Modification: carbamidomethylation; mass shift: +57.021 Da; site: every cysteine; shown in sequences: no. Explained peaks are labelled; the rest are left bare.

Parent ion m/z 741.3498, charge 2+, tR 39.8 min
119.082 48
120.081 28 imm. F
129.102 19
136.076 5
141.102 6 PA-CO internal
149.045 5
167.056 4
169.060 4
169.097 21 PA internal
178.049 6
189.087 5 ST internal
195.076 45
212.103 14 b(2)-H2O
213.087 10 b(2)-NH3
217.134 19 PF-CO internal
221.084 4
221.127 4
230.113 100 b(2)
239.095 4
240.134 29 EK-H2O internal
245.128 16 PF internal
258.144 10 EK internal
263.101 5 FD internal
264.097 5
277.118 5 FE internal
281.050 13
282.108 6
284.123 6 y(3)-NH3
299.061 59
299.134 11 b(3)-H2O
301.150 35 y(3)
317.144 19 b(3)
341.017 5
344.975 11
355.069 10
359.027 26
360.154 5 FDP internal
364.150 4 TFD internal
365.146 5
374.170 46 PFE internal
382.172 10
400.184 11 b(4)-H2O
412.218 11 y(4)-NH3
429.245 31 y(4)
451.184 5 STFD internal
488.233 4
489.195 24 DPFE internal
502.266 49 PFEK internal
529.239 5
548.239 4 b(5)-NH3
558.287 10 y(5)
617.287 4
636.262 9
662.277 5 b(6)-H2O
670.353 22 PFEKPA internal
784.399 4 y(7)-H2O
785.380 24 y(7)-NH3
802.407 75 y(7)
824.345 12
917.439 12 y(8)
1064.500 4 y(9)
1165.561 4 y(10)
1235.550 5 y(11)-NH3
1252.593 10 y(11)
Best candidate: TQSTFDPFEKPAN (99%)
Formula: C66H96N16O23
Theoretical neutral mass: 1480.6834 Da
Precursor mass error: +1.1 ppm
Matched intensity: 68%
Organism: Homo sapiens
Order taken from the database: T1-Q2, P7-F8, P11-N13

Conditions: Sample organism: Homo sapiens. Peptides were fragmented with HCD.